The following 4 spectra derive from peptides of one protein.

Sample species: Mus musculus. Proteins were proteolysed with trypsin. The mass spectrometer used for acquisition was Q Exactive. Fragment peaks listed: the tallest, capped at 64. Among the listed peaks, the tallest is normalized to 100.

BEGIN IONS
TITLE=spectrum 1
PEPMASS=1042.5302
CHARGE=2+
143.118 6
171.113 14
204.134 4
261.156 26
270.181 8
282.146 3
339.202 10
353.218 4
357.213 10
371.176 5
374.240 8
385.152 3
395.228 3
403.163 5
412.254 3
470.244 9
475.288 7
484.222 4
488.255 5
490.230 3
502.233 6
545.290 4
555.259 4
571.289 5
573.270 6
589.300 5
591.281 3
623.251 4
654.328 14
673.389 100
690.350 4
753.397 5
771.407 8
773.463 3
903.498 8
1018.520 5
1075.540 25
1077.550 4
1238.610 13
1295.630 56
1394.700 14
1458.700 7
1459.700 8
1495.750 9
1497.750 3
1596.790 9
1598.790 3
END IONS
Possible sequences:
1. AVVSMTTVGYGDMVPTTIGGK	good
Peak labels: 143.118 a2, 171.113 b2, 204.134 y2, 261.156 y3, 270.181 b3, 339.202 b4-H2O, 357.213 b4, 374.240 y4, 403.163 internal-GDMV, 470.244 b5-H2O, 475.288 y5, 488.255 b5, 571.289 b6-H2O, 589.300 b6, 673.389 y7, 690.350 b7, 771.407 b8-H2O, 903.498 y9, 1018.520 y10, 1075.540 y11, 1238.610 y12, 1295.630 y13, 1394.700 y14, 1495.750 y15, 1596.790 y16

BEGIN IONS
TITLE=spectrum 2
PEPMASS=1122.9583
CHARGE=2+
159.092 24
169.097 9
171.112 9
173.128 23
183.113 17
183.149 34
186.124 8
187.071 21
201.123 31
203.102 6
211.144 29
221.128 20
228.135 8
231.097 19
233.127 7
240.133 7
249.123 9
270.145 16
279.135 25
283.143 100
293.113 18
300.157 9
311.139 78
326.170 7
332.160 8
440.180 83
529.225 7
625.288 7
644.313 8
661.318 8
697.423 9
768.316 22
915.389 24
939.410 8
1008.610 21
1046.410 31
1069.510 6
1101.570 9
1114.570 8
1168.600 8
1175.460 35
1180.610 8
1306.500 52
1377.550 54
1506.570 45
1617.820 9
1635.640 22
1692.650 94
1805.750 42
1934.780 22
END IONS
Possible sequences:
1. FYELGEEAMEMFREDEGY	firm
Peak labels: 171.112 internal-LG, 187.071 internal-GE, 283.143 a2, 293.113 internal-YE, 300.157 internal-ELG, 311.139 b2, 440.180 b3, 768.316 y6, 915.389 y7, 939.410 b8, 1046.410 y8, 1175.460 y9, 1306.500 y10, 1377.550 y11, 1506.570 y12, 1635.640 y13, 1692.650 y14, 1805.750 y15, 1934.780 y16

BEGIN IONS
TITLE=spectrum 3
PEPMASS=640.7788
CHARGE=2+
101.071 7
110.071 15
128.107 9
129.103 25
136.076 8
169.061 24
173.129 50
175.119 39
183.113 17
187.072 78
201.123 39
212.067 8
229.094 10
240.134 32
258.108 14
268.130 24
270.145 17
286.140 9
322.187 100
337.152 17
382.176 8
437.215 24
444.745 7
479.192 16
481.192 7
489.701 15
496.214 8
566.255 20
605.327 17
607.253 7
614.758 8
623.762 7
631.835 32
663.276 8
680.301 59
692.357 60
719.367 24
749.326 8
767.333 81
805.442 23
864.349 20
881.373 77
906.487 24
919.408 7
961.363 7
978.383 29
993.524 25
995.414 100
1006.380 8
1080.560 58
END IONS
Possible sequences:
1. EGVNNSNEDFR	firm
Peak labels: 169.061 b2-H2O, 175.119 y1, 187.072 b2, 229.094 internal-NN, 268.130 b3-H2O, 286.140 b3, 322.187 y2, 382.176 b4-H2O, 437.215 y3, 489.701 y8-NH3^2+, 496.214 b5-H2O, 566.255 y4, 663.276 y5-NH3, 680.301 y5, 749.326 y6-H2O, 767.333 y6, 864.349 y7-NH3, 881.373 y7, 978.383 y8-NH3, 995.414 y8

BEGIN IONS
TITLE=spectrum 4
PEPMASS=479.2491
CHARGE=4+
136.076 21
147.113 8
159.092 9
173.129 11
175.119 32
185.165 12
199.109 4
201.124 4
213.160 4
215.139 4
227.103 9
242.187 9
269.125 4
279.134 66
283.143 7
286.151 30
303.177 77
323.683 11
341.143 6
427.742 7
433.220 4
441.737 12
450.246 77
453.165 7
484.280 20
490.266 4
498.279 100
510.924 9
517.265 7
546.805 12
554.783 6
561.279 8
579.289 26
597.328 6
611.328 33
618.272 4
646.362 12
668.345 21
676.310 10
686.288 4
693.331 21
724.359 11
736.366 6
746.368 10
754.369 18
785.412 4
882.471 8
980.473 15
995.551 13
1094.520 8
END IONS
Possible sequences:
1. IKEEERPLPENEFQR	firm
Peak labels: 175.119 y1, 199.109 internal-PE-CO, 227.103 internal-PE, 242.187 b2, 286.151 y2-NH3, 303.177 y2, 341.143 internal-PEN, 433.220 y3-NH3, 441.737 b7^2+, 450.246 y3, 498.279 b8^2+, 546.805 b9^2+, 561.279 y4-H2O, 579.289 y4, 611.328 b10^2+, 668.345 b11^2+, 676.310 y5-NH3, 693.331 y5, 724.359 b12-NH3^2+, 785.412 b6, 882.471 b7, 995.551 b8

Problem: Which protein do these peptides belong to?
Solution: Potassium voltage-gated channel subfamily A member 2 (Kcna2, P63141).

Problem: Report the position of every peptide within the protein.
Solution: FYELGEEAMEMFREDEGY (115-132), IKEEERPLPENEFQR (133-147), AVVSMTTVGYGDMVPTTIGGK (368-388), EGVNNSNEDFR (463-473).

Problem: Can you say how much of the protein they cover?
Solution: The peptides cover 65 of the 499 residues, i.e. 13%.